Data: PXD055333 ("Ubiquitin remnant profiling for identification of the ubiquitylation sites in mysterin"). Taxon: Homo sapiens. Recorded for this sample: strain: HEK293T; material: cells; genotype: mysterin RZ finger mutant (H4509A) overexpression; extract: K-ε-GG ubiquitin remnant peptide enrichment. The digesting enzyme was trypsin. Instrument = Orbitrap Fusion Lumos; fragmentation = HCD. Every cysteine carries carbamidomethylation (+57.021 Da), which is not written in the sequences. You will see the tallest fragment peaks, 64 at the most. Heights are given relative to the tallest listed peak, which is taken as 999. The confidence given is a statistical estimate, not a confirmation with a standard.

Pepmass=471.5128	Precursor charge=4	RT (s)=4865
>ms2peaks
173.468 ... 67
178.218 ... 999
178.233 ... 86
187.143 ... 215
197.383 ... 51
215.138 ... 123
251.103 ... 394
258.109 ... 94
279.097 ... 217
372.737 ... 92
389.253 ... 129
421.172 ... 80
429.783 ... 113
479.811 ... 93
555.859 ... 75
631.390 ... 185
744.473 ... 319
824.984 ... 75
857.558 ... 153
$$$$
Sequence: DYIQEYLTLLK(gg)K(gg)K
Confidence in the match: fairly high
Not ruled out: none
Formula: C86H139N21O26 | Theoretical neutral mass: 1882.0200 Da | Precursor error: +1.1 ppm | Explained intensity: 59% | Measured neutral mass: 1882.022 Da
Fragment annotation: 187.143 [int(LT-CO)], 215.138 [int(LT)], 251.103 [a2], 258.109 [int(QE)], 279.097 [b2], 372.737 [y4^2], 389.253 [y2], 421.172 [int(QEY)], 479.811 [y6^2], 631.390 [y3], 744.473 [y4], 857.558 [y5]